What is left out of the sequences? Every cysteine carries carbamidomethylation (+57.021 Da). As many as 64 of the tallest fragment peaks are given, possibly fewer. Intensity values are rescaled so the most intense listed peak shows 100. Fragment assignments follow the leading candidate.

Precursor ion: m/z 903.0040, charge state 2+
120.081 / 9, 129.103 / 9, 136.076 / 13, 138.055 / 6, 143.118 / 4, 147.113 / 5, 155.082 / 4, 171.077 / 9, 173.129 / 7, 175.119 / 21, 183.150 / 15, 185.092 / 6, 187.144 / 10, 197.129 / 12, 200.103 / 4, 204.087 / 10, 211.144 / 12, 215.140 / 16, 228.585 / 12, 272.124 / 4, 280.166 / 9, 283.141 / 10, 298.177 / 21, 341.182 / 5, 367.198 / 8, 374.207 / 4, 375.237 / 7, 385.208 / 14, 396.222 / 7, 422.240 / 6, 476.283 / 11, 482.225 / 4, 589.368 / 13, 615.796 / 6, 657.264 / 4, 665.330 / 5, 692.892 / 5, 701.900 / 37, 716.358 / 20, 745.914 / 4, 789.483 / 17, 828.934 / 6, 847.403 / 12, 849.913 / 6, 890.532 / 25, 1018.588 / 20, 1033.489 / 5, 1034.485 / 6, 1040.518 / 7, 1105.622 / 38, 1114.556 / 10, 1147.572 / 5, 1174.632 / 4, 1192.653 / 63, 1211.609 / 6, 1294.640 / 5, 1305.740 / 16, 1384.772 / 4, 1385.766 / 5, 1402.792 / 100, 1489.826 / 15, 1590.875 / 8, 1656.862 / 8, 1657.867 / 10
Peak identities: 175.119 y1 +R, 375.237 y3 +SL, 476.283 y4 +T, 589.368 y5 +L, 789.483 y7 +SI, 890.532 y8 +T, 1018.588 y9 +Q, 1105.622 y10 +S, 1192.653 y11 +S, 1305.740 y12 +L, 1402.792 y13 +P, 701.900 y13(2+), 1489.826 y14 +S, 1590.875 y15 +T, 215.140 b2 +LT, 1384.772 y13-H2O, 1385.766 y13-NH3, 692.892 y13-H2O(2+), 197.129 b2-H2O, 298.177 b3-H2O, 385.208 b4-H2O, 187.144 a2, 183.150 internal PL-CO, 185.092 internal SP, 211.144 internal PL
Likeliest peptide: LTTSPLSSQTSILTSLR (99%)
PTMs: none; Molecular formula: C77H137N21O28; Precursor error: -0.4 ppm; Backbone bonds with an ion: 13 of 16; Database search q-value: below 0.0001; From protein: C2 domain-containing protein 3 (C2CD3, Q4AC94); Residues the ladder does not order: L1-T2, S11-I12, S15-L16

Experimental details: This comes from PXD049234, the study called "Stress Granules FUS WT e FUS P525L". Biological source: Homo sapiens. The sample: material: stress granule immunoprecipitate; genotype: FUS P525L; treatment: anti-GFP pull-down (GFP-G3BP1); stress: sodium arsenite 0.5 mM. Proteins were proteolysed with trypsin. Precursors were fragmented using HCD; instrument: Orbitrap Exploris 480.